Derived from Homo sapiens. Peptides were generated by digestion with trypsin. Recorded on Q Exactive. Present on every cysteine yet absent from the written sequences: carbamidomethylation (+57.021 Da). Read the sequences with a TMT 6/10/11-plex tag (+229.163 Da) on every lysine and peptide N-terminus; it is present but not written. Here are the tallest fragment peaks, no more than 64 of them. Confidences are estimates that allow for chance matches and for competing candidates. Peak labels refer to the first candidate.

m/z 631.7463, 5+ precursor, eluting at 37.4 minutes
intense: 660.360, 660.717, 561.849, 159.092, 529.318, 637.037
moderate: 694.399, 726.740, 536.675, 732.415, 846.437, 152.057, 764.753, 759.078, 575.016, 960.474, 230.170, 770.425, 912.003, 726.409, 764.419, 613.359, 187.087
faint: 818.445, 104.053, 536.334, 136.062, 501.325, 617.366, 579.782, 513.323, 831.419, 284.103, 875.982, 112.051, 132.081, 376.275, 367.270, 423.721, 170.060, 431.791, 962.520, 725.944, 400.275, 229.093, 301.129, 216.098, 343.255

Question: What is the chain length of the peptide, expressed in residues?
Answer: 19 amino acid residues.

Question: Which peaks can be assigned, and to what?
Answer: {"M immonium": 104.053, "W immonium": 159.092, "internal-NT": 216.098, "internal-NN": 229.093, "cleaved tag": 230.170, "internal-WN": 301.129, "b_1+": 343.255, "y_2++": 367.270, "y_1+": 376.275, "b_2+": 400.275, "y_3++": 431.791, "a_3+": 501.325, "y_4++": 513.323, "b_3+": 529.318, "y_7+++": 536.675, "y_5++": 561.849, "y_8+++": 575.016, "y_9+++": 613.359, "y_6-NH3++": 617.366, "y_10+++": 637.037, "b_4+": 660.360, "y_11+++": 660.717, "y_12+++": 694.399, "y_13+++": 732.415, "y_14+++": 770.425, "a_5+": 818.445, "b_5+": 846.437, "b_6+": 960.474}

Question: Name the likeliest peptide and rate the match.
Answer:
#1 LGEMWNNTAADDKQPYEKK (99%)

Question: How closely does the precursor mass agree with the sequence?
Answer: With a calculated m/z of 631.7461, the error comes to +0.4 ppm.

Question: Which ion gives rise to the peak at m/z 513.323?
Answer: The ion observed at m/z 513.323 is y_4++. It represents the last 4 residues (YEKK), charge 2+.